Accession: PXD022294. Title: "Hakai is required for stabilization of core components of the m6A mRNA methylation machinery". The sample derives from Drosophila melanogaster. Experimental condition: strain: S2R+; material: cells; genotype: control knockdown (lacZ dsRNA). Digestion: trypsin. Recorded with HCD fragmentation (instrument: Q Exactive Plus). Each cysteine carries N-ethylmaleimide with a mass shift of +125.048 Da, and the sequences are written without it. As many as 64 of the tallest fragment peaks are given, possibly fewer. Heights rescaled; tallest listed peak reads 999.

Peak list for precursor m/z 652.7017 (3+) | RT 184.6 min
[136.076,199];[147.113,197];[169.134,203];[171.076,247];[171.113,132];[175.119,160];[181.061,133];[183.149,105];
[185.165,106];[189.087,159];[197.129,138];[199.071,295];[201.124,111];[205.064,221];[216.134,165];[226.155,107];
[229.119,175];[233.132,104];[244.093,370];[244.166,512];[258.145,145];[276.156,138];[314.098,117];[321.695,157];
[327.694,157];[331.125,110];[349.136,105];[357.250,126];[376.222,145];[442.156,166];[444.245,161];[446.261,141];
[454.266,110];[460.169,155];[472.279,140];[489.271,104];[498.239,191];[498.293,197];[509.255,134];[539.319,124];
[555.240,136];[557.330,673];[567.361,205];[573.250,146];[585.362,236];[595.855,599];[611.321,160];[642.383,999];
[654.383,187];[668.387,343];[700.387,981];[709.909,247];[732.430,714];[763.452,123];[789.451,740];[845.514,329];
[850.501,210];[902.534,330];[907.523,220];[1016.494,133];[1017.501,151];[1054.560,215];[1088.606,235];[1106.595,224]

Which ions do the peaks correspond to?
147.113 = y1 +K; 276.156 = y2 +E; 446.261 = y4 +AV; 642.383 = y6 +PV; 321.695 = y6++; 789.451 = y7 +F; 902.534 = y8 +I; 1106.595 = y10 +GM(ox); 700.387 = y13++ +PPV; 216.134 = b2 +SK; 444.245 = b4 +VE; 557.330 = b5 +I; 654.383 = b6 +P; 327.694 = b6++; 376.222 = b7++ +P; 850.501 = b8 +V; 907.523 = b9 +G; 454.266 = b9++; 1054.560 = b10 +M(ox); 258.145 = y2-H2O; 668.387 = y13-CH4SO++; 539.319 = b5-H2O; 169.134 = int PV-CO; 171.113 = int VA; 197.129 = int PV; 201.124 = int VE-CO; 205.064 = int GM(ox); 229.119 = int VE; 498.239 = int PPVGM(ox); 611.321 = int PPVGM(ox)I

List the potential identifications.
SKVEIPPVGM(ox)IFPVAVEK, 99%

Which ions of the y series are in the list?
y1, y2, y4, y6, y7, y8, y10 and y13.